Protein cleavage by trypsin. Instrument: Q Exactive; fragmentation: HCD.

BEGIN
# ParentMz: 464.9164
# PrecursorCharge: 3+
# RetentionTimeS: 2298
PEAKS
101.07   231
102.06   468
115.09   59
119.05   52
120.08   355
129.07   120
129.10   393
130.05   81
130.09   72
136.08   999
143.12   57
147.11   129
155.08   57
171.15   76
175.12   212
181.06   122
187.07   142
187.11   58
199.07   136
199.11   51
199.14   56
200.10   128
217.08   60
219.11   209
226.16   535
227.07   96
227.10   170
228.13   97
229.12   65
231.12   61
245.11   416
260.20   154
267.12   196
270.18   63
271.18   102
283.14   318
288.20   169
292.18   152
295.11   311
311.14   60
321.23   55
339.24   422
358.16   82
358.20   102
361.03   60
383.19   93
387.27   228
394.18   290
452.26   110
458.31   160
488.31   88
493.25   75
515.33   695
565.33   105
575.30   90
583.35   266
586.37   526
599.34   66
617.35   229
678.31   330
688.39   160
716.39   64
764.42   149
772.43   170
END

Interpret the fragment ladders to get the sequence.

Neutral precursor mass: 1391.727 Da, from m/z 464.9164 at charge 3+.

Reading the y ions from the C-terminus, with water plus a proton (19.018) as the start:
y1 175.12: +156.10 = R
y2 288.20: +113.08 = L/I
y3 387.27: +99.07 = V
y4 458.31: +71.04 = A
y5 515.33: +57.02 = G
y6 586.37: +71.04 = A
y 772.43: +186.06 = tentatively W, or A + D, or E + G, order unknown
MH+ exceeds the last y ion by 620.30, corresponding to a gap, left open

From the N-terminus, the b series, with one proton (1.007) as its origin:
b2 295.11: +294.10 = tentatively F + M(+15.99), or M + Y, order unknown
b3 394.18: +99.07 = V
b4 493.25: +99.07 = V

Given the precursor mass, the b ion at 493.25 and the y ion at 772.43 break bonds that are 128.06 apart: Q

The steps fix <294.10>VVQ<186.06>AGAVLR, where a mass stands for residues that they leave open. L stands for leucine or isoleucine, which have the same mass.

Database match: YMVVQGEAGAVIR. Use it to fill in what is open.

- YM: calculated 294.104, observed 294.10
- GE: calculated 186.064, observed 186.06
Total: 1391.723 Da calculated, 1391.727 Da from the precursor.

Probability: 0.99
Peak labels: 101.07 [immonium Q] | 102.06 [immonium E] | 136.08 [immonium Y] | 175.12 [y1] | 200.10 [AGA internal] | 228.13 [GAV internal] | 267.12 [a2] | 271.18 [y2-NH3] | 288.20 [y2] | 295.11 [b2] | 387.27 [y3] | 394.18 [b3] | 458.31 [y4] | 493.25 [b4] | 515.33 [y5] | 586.37 [y6] | 772.43 [y8]